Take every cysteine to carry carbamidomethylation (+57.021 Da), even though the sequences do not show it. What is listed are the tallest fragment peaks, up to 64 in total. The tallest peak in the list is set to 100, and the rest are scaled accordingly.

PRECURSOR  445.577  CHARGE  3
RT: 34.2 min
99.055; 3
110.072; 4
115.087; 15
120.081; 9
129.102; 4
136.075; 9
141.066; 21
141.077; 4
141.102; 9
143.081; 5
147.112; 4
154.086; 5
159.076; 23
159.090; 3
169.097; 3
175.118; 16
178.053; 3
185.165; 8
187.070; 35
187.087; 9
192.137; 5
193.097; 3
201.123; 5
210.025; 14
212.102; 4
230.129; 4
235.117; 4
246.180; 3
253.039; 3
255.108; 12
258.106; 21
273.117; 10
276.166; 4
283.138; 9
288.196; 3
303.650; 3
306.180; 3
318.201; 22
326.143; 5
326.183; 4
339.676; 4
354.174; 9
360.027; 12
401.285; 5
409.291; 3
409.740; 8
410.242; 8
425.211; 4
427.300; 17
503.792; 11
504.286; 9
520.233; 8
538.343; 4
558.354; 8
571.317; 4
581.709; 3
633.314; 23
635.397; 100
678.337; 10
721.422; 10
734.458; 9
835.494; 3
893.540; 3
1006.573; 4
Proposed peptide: ADAAGGGTVPHLLR
P(correct): 99%
Modified residues: none
Formula: C57H95N19O18
Bond coverage: 8 of 13
Protein match: 6-deoxyerythronolide-B synthase (RAM_03165, A0A9R0NR65)
Protein's organism: Amycolatopsis mediterranei
Order not shown by the fragments: A1-D2, G5-T8
Peaks accounted for: 175.118 is y1; 401.285 is y3; 538.343 is y4; 635.397 is y5; 318.201 is y5++; 734.458 is y6; 1006.573 is y10; 503.792 is y10++; 187.070 is b2; 258.106 is b3; 159.076 is a2; 115.087 is int AA-CO; 143.081 is int AA; 201.123 is int TV; 235.117 is int PH; 273.117 is int GGGT; 110.072 is imm. H

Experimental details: Taxon: Amycolatopsis mediterranei S699. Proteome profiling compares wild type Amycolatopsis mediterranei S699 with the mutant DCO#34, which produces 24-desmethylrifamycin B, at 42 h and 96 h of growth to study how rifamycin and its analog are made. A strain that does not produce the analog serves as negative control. Proteolytic enzyme: trypsin. Analysis was carried out on Q Exactive.